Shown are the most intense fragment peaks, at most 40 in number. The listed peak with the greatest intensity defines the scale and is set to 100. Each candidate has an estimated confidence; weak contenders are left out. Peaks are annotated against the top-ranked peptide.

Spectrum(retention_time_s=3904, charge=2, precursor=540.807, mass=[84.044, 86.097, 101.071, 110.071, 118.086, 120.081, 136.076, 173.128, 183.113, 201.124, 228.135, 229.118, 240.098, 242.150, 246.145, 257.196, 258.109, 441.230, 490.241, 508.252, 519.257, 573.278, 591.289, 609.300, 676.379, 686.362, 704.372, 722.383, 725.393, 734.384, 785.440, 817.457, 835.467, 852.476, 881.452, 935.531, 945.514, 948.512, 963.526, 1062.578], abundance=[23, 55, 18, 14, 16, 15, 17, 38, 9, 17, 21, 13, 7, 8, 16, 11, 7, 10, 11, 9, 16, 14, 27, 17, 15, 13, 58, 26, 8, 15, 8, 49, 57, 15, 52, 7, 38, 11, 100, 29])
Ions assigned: 84.044 imm(E-H2O); 86.097 imm(L/I); 101.071 imm(Q); 110.071 imm(H); 118.086 y1; 228.135 y2-H2O; 229.118 y2-NH3; 240.098 b2-H2O; 242.150 internal QI; 246.145 y2; 258.109 b2; 490.241 b4-H2O; 508.252 b4; 591.289 b5-H2O; 609.300 b5; 704.372 b6-H2O; 722.383 b6; 817.457 b7-H2O; 835.467 b7; 935.531 a8; 945.514 b8-H2O; 963.526 b8
Interpretation: EQIHTILQV - almost certain
Share of listed intensity explained: 66%
Bonds covered: 6 of 8
Protein: E3 ubiquitin-protein ligase RNF25 (RNF25, Q96BH1)
Position in protein: 92-100
Observed mass: 1079.599 Da
Order not fixed by the main ion series: E1-Q2, I3-H4

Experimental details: Sample: Homo sapiens. The study characterises the HLA class I immunopeptidome of an Ewing sarcoma cell line expressing HLA-A*02:01 to find presented epitopes of the tumour-associated antigen LOXHD1. Cells were analysed before and after interferon gamma exposure, and the eluted peptides were fractionated into pools before LC-MS. Conditions of this sample: run type: fraction series; strain: SK-N-MC expressing HLA-A*02:01; material: cells; health: Ewing sarcoma; treatment: untreated; extract: HLA class I peptides (bb7.2 immunoprecipitation); fraction: 3. The peptides were analyzed without enzymatic digestion. Instrument = Orbitrap Fusion.